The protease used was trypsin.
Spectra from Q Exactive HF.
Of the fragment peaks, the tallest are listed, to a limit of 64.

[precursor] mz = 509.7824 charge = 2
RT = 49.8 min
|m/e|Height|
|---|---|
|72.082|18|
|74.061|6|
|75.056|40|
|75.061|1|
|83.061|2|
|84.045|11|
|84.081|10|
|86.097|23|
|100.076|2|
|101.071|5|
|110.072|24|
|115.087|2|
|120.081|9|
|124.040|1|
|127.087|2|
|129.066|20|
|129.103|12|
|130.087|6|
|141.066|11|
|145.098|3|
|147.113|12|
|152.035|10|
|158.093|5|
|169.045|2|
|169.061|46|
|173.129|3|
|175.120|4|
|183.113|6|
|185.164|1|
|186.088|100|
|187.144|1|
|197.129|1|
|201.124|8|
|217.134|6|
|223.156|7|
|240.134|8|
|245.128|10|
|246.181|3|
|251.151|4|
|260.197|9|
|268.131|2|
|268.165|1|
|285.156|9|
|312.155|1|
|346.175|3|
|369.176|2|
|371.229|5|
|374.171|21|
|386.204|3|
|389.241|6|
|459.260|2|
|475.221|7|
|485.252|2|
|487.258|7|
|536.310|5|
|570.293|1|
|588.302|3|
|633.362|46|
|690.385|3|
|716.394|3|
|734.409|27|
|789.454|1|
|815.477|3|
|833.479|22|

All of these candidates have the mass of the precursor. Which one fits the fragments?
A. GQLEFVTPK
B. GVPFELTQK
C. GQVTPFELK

Option C.

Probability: 0.99
Peak assignments: immonium V (72.082) | immonium T (74.061) | immonium E-H2O (84.045) | immonium K-NH3 (84.081) | immonium L/I (86.097) | immonium Q (101.071) | immonium F (120.081) | y1-H2O (129.103) | y1-NH3 (130.087) | y1 (147.113) | a2 (158.093) | b2-NH3 (169.061) | int VT-CO (173.129) | int VT-H2O (183.113) | b2 (186.088) | int VT (201.124) | int PF-CO (217.134) | int PF (245.128) | y2 (260.197) | b3-NH3 (268.131) | b3 (285.156) | int TPF (346.175) | b4-NH3 (369.176) | y3-H2O (371.229) | int PFE (374.171) | b4 (386.204) | y3 (389.241) | int TPFE (475.221) | int PFEL (487.258) | y4 (536.310) | y5 (633.362) | y6-H2O (716.394) | y6 (734.409) | y7 (833.479)